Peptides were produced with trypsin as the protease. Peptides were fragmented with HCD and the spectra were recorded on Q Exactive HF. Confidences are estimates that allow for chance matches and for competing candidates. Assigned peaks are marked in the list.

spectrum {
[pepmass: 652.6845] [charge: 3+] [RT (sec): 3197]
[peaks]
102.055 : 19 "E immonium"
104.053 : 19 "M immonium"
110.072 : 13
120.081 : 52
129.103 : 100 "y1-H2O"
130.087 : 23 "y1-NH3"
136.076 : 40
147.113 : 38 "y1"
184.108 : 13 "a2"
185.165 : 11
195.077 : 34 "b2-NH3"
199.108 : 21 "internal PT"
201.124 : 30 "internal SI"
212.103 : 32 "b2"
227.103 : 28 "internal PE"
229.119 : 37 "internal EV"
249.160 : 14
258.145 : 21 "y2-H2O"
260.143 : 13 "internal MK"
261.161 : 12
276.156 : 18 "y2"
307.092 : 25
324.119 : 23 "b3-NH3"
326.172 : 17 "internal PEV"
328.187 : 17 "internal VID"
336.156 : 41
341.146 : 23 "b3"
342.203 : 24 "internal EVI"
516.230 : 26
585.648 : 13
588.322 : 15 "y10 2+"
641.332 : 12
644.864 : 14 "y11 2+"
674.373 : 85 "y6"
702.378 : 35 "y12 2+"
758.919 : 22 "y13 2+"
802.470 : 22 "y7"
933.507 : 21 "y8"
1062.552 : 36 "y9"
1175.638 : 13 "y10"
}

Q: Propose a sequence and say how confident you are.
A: NPEVIDLIEMKPTSIEK (0.99)

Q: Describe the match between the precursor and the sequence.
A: The expected m/z is 652.6835, making the error +1.6 ppm.

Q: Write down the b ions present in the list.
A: b2 and b3.